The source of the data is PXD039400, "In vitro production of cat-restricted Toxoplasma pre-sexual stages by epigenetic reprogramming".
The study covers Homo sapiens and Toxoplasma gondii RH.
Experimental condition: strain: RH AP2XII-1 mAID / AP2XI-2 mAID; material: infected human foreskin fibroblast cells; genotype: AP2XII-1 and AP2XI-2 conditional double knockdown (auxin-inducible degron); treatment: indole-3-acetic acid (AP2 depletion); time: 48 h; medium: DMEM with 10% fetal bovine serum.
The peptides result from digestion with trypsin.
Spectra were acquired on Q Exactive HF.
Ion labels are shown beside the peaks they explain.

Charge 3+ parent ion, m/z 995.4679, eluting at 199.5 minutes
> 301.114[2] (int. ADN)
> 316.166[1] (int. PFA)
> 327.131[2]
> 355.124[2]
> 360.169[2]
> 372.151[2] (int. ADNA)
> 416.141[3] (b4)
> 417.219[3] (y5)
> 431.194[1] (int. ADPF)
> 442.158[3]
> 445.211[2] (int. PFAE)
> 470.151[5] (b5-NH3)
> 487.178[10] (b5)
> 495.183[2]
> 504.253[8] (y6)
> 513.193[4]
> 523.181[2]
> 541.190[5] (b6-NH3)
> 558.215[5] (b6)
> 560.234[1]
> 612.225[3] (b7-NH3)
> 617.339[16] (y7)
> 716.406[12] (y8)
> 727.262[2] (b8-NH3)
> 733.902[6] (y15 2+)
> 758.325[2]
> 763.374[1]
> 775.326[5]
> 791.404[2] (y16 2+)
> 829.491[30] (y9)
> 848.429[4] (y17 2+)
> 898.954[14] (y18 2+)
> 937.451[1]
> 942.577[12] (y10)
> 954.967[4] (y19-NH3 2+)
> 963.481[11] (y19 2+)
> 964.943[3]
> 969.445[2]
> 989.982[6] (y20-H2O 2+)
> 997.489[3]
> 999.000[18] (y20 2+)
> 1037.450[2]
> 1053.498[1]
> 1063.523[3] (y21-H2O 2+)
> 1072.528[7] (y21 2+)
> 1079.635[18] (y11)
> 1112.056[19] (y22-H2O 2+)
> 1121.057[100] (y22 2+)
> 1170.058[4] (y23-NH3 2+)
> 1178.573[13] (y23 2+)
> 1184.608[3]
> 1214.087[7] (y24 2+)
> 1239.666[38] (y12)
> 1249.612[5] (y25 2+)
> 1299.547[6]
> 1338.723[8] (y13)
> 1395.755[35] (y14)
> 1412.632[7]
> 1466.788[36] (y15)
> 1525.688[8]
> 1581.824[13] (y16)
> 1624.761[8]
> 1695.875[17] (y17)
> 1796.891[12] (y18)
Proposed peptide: DADNAAADPFAETNDAGVC(+57.02)HILVLSGGGAR (prob. 0.99)
Mods: carbamidomethylation on C19; Precursor mass error: +3.0 ppm; Share of listed intensity explained: 88%; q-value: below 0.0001; Precursor neutral mass: 2983.382 Da